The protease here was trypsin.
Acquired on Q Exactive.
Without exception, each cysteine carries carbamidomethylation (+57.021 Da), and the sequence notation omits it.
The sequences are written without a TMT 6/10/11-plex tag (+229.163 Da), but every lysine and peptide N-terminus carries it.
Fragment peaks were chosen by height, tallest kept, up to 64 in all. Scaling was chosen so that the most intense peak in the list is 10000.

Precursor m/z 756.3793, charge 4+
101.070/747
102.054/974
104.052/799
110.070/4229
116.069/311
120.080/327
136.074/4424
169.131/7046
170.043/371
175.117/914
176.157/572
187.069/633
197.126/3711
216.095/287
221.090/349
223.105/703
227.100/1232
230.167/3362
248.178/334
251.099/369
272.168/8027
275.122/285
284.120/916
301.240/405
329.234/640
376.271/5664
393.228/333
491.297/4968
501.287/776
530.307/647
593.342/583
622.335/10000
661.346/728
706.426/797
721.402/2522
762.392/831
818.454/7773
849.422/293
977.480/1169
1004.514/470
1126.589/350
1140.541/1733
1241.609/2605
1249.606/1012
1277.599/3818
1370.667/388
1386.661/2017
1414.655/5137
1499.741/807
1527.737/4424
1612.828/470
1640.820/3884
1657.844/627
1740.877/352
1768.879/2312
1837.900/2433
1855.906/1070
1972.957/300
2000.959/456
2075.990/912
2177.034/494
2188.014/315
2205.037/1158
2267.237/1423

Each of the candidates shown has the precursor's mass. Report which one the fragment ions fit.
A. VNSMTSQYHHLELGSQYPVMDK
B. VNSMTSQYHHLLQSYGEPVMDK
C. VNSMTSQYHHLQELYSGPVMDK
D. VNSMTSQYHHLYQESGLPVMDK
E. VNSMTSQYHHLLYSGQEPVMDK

Candidate B. Totals of matched b and y ions: 16 for A, 21 for B, 16 for C, 16 for D and 18 for E.

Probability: 0.99
Interpreted peaks: imm. Q (101.07); imm. E (102.05); imm. M (104.05); imm. H (110.07); imm. Y (136.07); PV-CO internal (169.13); GE internal (187.07); PV internal (197.13); SQ internal (216.10); YG internal (221.09); SY-CO internal (223.11); EP internal (227.10); whole tag (230.17); SY internal (251.10); HH internal (275.12); GEP internal (284.12); a1+ (301.24); b1+ (329.23); y1+ (376.27); y2+ (491.30); HHLL internal (501.29); b3+ (530.31); y3+ (622.34); b4+ (661.35); y4+ (721.40); b5+ (762.39); y5+ (818.45); b6+ (849.42); b7+ (977.48); y7+ (1004.51); b8+ (1140.54); a9+ (1249.61); b9+ (1277.60); a10+ (1386.66); b10+ (1414.66); a11+ (1499.74); b11+ (1527.74); a12+ (1612.83); b12+ (1640.82); a13+ (1740.88); b13+ (1768.88); b14-H2O+ (1837.90); b14+ (1855.91); b15-H2O+ (2000.96); b16+ (2075.99); a17+ (2177.03); b17-NH3+ (2188.01); b17+ (2205.04)